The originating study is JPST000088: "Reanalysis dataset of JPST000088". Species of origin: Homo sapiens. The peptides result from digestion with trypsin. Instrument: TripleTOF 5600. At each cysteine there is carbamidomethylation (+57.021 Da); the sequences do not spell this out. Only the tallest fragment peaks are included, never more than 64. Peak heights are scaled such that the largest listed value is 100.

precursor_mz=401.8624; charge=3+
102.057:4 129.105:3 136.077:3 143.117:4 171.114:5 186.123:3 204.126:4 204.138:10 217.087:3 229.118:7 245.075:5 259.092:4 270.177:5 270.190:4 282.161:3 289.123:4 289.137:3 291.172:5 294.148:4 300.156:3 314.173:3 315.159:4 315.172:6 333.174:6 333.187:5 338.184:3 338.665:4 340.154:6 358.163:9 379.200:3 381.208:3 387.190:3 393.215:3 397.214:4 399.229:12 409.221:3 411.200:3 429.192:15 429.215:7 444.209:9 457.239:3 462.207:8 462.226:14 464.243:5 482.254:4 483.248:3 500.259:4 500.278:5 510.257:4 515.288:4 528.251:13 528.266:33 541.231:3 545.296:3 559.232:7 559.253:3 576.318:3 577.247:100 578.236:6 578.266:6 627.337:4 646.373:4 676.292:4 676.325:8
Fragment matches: 204.138 -> y2, 333.174 -> y3, 462.226 -> y4, 577.247 -> y5, 289.123 -> y5^2, 676.325 -> y6, 338.665 -> y6^2, 171.114 -> b2, 270.177 -> b3, 399.229 -> b4, 528.266 -> b5, 627.337 -> b6, 186.123 -> y2-18, 315.172 -> y3-18, 444.209 -> y4-18, 559.232 -> y5-18, 381.208 -> b4-18, 510.257 -> b5-18, 143.117 -> a2, 229.118 -> internal VE, 259.092 -> internal EE, 300.156 -> internal AVE, 340.154 -> internal VEE-18, 358.163 -> internal VEE, 102.057 -> immonium E
Ranked matches: {"VAVEEVDEEGK": "99%"}
PTMs: none
Chemical formula: C50H82N12O22
Calculated monoisotopic mass: 1202.5667 Da
Share of listed intensity explained: 61%
Cleavages seen: 8 of 10
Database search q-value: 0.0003
From protein: Prelamin-A/C (LMNA, P02545)
Protein positions: 440-450
Species: Homo sapiens
Observed mass: 1202.565 Da
Order not fixed by the main ion series: V1-A2, G10-K11